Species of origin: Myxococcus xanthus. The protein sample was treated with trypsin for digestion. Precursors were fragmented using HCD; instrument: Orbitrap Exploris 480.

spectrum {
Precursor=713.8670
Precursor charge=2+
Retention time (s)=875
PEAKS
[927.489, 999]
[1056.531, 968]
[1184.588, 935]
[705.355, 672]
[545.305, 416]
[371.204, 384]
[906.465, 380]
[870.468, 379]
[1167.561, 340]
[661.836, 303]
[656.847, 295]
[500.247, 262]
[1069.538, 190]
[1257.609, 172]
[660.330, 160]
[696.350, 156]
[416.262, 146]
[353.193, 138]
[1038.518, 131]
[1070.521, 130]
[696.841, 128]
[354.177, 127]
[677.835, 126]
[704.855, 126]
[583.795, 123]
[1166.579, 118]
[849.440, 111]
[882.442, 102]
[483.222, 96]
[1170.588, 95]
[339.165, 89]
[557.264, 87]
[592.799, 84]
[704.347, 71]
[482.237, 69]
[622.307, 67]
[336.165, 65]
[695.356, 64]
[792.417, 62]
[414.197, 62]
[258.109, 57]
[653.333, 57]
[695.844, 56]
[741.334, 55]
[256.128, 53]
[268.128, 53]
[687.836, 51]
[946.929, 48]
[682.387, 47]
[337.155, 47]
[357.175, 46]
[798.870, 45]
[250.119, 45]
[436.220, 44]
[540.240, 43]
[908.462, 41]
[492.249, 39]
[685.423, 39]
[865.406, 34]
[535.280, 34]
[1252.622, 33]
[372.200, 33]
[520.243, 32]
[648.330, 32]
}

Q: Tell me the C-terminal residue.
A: Arginine (R).

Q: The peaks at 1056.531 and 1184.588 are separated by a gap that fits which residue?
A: Observed 128.057, residue mass 128.059, matched to glutamine (Q).

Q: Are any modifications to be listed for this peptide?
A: No modification to report.

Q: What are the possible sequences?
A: NKQEGPLDEGALR
How sure: secure

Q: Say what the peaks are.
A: y4+ at 416.262, y5+ at 545.305, y6+ at 660.330, y8+ at 870.468, y9+ at 927.489, y10+ at 1056.531, y11+ at 1184.588, y11++ at 592.799, y12++ at 656.847, b3+ at 371.204, b4+ at 500.247, b5+ at 557.264, b12+ at 1252.622, y10-H2O+ at 1038.518, y11-H2O+ at 1166.579, y11-NH3+ at 1167.561, y11-H2O++ at 583.795, y12-NH3++ at 648.330, b3-H2O+ at 353.193, b3-NH3+ at 354.177, b4-H2O+ at 482.237, b4-NH3+ at 483.222, b5-NH3+ at 540.240, b8-NH3+ at 865.406, prec-NH3++ at 705.355, internal QE at 258.109
Another precursor seems to contribute: APSTYGGGLSVSSSR, charge 2, m/z 713.35; its peaks: b3+ at 256.128, b4+ at 357.175, b5+ at 520.243, y5+ at 535.280, y8+ at 792.417, y9+ at 849.440, y10+ at 906.465, y13+ at 1257.609